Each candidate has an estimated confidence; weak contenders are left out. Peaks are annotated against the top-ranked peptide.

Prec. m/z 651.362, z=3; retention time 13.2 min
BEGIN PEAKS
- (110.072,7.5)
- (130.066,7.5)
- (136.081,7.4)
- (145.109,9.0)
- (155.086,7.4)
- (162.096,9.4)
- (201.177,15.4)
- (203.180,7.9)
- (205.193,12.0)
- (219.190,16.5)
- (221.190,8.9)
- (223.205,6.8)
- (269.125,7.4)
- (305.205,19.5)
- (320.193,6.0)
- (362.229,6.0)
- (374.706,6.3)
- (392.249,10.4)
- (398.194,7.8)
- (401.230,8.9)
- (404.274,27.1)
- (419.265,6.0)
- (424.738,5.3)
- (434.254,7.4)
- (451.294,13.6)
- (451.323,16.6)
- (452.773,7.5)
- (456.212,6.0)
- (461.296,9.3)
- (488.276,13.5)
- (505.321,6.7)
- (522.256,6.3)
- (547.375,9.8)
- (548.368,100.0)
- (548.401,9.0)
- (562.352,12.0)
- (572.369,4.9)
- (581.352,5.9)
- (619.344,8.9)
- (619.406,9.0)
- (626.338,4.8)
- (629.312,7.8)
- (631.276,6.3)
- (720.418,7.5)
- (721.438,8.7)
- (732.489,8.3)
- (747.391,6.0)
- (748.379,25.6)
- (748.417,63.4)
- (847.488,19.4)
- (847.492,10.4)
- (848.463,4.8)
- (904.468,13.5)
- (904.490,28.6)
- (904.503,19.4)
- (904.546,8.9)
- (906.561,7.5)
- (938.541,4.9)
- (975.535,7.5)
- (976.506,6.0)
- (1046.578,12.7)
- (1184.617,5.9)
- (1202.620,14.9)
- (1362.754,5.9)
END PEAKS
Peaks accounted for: {"451.323": "y1 +K[+304.2054]", "548.368": "y2 +P", "619.406": "y3 +A", "732.489": "y4 +L", "906.561": "y6 +SS", "404.274": "b1 +[+304.2054]-V", "505.321": "b2 +T", "562.352": "b3 +G", "748.417": "b5 +GE", "847.488": "b6 +V", "904.503": "b7 +G", "975.535": "b8 +A", "1046.578": "b9 +A", "1202.620": "b11-H2O", "720.418": "a5"}
Best candidate: [+304.2054]-VTGGEVGAASSLAPK[+304.2054]
ID confidence: 0.99
PTMs: an iTRAQ 8-plex tag on the N-terminus and an iTRAQ 8-plex tag on K15; Formula: C71[13C]14H146N22[15N]2O27; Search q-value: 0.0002; Precursor neutral mass: 1951.064 Da

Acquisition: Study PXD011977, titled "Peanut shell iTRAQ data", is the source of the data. Sample: Arachis hypogaea. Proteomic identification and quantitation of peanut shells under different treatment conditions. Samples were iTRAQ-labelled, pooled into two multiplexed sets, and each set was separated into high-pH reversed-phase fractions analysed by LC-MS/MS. The enzyme used for digestion was trypsin. Source instrument: TripleTOF 5600.